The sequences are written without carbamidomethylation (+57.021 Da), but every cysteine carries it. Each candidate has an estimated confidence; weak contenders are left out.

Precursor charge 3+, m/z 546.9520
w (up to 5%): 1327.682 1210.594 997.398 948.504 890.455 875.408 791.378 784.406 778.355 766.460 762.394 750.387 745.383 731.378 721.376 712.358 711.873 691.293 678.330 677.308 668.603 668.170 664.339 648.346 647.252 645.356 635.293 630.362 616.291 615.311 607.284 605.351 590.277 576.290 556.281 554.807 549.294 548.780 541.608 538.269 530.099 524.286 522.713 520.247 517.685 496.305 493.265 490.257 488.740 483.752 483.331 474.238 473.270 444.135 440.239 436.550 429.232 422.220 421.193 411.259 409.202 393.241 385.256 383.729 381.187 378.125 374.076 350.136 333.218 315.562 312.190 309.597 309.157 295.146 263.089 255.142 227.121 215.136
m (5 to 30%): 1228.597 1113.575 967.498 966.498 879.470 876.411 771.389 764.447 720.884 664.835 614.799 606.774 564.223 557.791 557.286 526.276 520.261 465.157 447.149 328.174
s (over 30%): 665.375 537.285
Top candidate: PTLVDFSDVKPQHR
Conf.: 99%
Modifications: none
Elemental formula: C73H115N21O22
Theoretical neutral mass: 1637.8526 Da
Matched intensity: 59%
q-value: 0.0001
Cleavage: one end was not made by the enzyme
Order not fixed by the main ion series: H13-R14
Fragment assignments: TL internal at 215.14 | y2-NH3 at 295.15 | b3 at 312.19 | b4-H2O at 393.24 | b4 at 411.26 | y3-H2O at 422.22 | TLVD internal at 429.23 | y3 at 440.24 | DFSD internal at 465.16 | y8++ at 483.75 | y4-NH3 at 520.26 | b5 at 526.28 | y4 at 537.29 | y9-NH3++ at 548.78 | y9++ at 557.29 | y9++ iso1 at 557.79 | y10++ at 614.80 | y5-NH3 at 648.35 | b12++ at 664.34 | y5 at 665.38 | y12-H2O++ at 711.87 | y12-NH3++ at 712.36 | y12++ at 720.88 | y13-H2O++ at 762.39 | y6 at 764.45 | y13++ at 771.39 | b8 at 875.41 | y7 at 879.47 | y8-H2O at 948.50 | y8 at 966.50 | y9 at 1113.58 | y10-H2O at 1210.59 | y10 at 1228.60 | b12 at 1327.68

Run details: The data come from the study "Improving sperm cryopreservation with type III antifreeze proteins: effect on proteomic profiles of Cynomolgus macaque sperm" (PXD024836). The study asks how antifreeze protein III (AFP III) protects cynomolgus macaque sperm during cryopreservation. Sperm proteomes of three groups were compared: fresh sperm, sperm frozen-thawed without AFP III, and sperm frozen-thawed with 0.1 µg/ml AFP III. Conditions of this sample: organism: Macaca fascicularis; material: sperm. Proteins were subjected to digestion with trypsin. Acquisition instrument: timsTOF Pro.